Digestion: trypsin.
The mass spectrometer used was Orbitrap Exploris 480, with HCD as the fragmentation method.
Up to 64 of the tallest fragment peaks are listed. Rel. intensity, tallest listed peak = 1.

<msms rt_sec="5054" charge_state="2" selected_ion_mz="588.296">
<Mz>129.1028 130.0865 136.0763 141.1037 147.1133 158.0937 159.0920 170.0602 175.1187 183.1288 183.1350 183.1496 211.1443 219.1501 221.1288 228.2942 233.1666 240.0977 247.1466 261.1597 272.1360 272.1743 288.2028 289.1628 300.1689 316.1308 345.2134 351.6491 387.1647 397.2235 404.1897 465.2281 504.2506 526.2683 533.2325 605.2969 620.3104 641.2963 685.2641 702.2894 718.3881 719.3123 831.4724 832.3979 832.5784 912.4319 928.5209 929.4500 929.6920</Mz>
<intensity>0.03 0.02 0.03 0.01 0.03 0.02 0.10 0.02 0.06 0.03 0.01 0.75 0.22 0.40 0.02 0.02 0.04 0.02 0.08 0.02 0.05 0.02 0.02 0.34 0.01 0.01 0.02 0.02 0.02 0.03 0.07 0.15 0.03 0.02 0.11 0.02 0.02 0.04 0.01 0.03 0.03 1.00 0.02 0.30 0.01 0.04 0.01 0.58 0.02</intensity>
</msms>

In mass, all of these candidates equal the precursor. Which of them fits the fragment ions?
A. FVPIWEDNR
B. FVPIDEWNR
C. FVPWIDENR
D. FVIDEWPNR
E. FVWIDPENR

The peptide is FVPIWEDNR (A).

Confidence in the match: very strong
Annotation: {"158.0937": "y1-NH3", "159.0920": "imm W", "175.1187": "y1", "183.1496": "internal PI-CO", "211.1443": "internal PI", "219.1501": "a2", "247.1466": "b2", "272.1360": "y2-NH3", "272.1743": "internal IW-CO", "289.1628": "y2", "300.1689": "internal IW", "316.1308": "internal WE", "351.6491": "y5-NH3²⁺", "387.1647": "y3-NH3", "397.2235": "internal PIW", "404.1897": "y3", "465.2281": "y7²⁺", "526.2683": "internal PIWE", "533.2325": "y4", "641.2963": "internal PIWED", "702.2894": "y5-NH3", "719.3123": "y5", "832.3979": "y6", "929.4500": "y7"}